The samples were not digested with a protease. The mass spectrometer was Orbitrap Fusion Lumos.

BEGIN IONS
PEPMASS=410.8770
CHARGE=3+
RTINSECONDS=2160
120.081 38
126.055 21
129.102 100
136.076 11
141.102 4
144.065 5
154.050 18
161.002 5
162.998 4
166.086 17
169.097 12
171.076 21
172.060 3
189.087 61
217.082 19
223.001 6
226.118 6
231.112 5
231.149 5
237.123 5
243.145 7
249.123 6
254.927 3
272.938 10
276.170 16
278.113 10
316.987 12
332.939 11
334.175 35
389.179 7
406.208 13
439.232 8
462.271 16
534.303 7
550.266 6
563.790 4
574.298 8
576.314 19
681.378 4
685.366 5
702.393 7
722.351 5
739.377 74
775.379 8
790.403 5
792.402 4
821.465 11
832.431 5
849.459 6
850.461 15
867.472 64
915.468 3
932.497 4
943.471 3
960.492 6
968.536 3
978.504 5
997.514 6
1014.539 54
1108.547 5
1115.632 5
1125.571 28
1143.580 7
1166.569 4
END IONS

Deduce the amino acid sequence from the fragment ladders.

The neutral mass of the precursor (m/z 410.8770, 3+) is 1229.609 Da.

The y ions, taken from the C-terminus, build up from water plus a proton (19.018):
y1 166.086: +147.068 = F
y2 237.123: +71.037 = A
y3 334.175: +97.052 = P
y4 462.271: +128.096 = K
y5 576.314: +114.043 = N
y6 739.377: +163.063 = Y
y7 867.472: +128.095 = K
y8 1014.539: +147.067 = F
y9 1143.580: +129.041 = E
Last y -> MH+ (whole peptide): 87.04 = S

SEFKYNKPAF, calculated mass 1229.608 Da, is the peptide that was matched.

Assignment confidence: 99%
Fragment ions: F immonium 120.081 | Y immonium 136.076 | int. PA-CO 141.102 | y1 166.086 | int. PA 169.097 | a2 189.087 | b2 217.082 | y2 237.123 | int. NK 243.145 | int. FK 276.170 | int. YN 278.113 | y3 334.175 | int. KYN 406.208 | int. FKY 439.232 | y4 462.271 | int. KYNK 534.303 | y5 576.314 | y6-NH3 722.351 | y6 739.377 | y7 867.472 | y8-NH3 997.514 | y8 1014.539 | y9-H2O 1125.571 | y9 1143.580